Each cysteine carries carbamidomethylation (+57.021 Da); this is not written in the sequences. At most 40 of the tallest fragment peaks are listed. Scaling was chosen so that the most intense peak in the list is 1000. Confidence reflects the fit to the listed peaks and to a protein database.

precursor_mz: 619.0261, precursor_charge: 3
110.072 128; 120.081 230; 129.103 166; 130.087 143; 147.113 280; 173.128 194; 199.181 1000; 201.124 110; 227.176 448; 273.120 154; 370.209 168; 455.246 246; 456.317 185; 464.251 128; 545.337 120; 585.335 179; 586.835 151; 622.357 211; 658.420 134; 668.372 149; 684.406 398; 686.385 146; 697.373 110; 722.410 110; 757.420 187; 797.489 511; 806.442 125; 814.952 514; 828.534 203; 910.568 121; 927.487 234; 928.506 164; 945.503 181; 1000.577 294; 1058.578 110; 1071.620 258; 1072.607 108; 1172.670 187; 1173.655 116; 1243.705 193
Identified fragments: y1 147.113, y4 545.337, y5 658.420, y7 828.534, y9 1000.577, y10 1071.620, y11 1172.670, y11^2 586.835, y12 1243.705, y12^2 622.357, y14^2 722.410, y16^2 814.952, b2 227.176, y1-H2O 129.103, y1-NH3 130.087, y16-NH3^2 806.442, a2 199.181, int SL-CO 173.128, int SL 201.124, int ANS 273.120
Rank 1: LIANSLATAGDGLIELRK
Chance of being right: 0.99
Mods: none; Precursor error: -0.5 ppm; Cleavages seen: 10 of 17; Protein match: Prohibitin 1 (PHB1, P35232); Position in protein: 223-240; Species: Homo sapiens; Order not shown by the fragments: A3-N4, S5-L6, G10-D11, G12-L13, E15-R17

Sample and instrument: Source species: Homo sapiens. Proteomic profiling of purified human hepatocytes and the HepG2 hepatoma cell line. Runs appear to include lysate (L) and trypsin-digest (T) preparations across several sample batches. Conditions of this sample: method: Q Exactive, LC-MS/MS. Peptide fragmentation: HCD.